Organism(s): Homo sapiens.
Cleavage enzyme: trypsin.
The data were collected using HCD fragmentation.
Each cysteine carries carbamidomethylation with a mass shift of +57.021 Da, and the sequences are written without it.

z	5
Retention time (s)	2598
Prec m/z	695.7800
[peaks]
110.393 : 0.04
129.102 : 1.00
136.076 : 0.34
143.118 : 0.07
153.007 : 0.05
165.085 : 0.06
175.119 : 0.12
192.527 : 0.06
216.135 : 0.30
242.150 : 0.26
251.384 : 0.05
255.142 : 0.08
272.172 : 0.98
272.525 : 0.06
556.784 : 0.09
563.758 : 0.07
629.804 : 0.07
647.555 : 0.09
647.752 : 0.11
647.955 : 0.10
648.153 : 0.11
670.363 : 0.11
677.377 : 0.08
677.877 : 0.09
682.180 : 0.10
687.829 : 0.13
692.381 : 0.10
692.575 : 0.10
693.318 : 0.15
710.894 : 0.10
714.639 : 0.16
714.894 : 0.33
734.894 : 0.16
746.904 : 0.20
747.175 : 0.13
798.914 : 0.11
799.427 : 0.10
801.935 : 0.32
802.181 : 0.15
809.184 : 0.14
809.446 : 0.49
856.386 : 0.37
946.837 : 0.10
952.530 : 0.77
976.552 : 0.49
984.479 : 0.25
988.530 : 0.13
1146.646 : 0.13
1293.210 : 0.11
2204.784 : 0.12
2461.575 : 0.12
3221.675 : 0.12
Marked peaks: 136.076 is Y immonium, 175.119 is y1, 216.135 is internal SK, 242.150 is b3, 255.142 is y2-NH3, 272.172 is y2, 556.784 is y8 2+, 647.555 is y26 5+, 647.752 is y26 5+ M+1, 647.955 is y26 5+ M+2, 648.153 is y26 5+ M+3, 677.377 is y10 2+, 677.877 is y10 2+ M+1, 692.381 is prec-NH3 5+, 693.318 is y5, 734.894 is y11 2+, 746.904 is b14-NH3 2+, 798.914 is y12 2+, 856.386 is y6, 952.530 is y23 3+, 984.479 is y7
Sequences that fit: {"AGIYSKPGGYRLFVQKLQDLKKKYYEEPR": "fairly confident"}
Modifications: none
Formula: C162H252N42O43
Calculated mass: 3473.8823 Da
Protein match: Guanylate-binding protein 1 (GBP1, P32455)
Position in protein: 424-452
Observed mass: 3473.864 Da